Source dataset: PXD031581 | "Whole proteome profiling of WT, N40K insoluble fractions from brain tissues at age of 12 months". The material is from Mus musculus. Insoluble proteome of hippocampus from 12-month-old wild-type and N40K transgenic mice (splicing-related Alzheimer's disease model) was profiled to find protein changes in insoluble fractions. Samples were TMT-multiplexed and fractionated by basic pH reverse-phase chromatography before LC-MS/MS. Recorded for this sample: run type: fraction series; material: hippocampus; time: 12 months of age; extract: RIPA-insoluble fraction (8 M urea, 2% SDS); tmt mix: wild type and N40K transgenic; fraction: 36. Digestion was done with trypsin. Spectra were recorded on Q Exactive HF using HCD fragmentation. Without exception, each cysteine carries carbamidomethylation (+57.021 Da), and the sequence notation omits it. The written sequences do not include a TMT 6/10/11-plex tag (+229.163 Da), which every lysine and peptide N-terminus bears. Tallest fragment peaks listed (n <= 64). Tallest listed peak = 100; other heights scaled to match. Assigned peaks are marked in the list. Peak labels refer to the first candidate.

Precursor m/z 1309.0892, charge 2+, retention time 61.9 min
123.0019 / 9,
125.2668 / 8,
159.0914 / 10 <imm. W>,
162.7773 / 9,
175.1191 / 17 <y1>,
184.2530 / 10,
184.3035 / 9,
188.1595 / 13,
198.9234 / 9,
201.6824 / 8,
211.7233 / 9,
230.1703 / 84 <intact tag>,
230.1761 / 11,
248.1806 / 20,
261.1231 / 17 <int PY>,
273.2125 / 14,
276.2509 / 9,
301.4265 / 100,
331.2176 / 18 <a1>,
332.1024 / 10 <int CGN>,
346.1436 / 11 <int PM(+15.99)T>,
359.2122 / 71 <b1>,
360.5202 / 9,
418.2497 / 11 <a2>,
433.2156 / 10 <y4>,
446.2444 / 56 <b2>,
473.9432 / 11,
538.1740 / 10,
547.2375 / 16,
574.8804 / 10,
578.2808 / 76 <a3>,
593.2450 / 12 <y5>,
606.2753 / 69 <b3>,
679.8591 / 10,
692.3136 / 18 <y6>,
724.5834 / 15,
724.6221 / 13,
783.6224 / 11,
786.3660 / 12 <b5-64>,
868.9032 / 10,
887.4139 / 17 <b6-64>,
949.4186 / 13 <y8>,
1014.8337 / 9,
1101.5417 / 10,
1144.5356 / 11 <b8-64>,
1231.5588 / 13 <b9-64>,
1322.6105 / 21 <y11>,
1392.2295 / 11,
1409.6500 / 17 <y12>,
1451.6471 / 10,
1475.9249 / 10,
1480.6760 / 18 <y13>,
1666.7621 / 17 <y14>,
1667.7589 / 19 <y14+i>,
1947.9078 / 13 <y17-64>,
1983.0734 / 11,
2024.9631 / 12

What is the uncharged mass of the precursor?
It comes to 2616.164 Da, via (m/z − 1.00728) × 2.

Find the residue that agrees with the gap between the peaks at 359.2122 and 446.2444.
The difference is 87.0322, which corresponds to serine (S), residue mass 87.0320.

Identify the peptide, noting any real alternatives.
ESCPM(+15.99)TWASPYIQEVCGNSR
Estimated probability: 0.99

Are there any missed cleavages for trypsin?
None present.

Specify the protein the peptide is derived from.
Sorbin and SH3 domain-containing protein 2 (Sorbs2, Q3UTJ2), residues 496 to 515.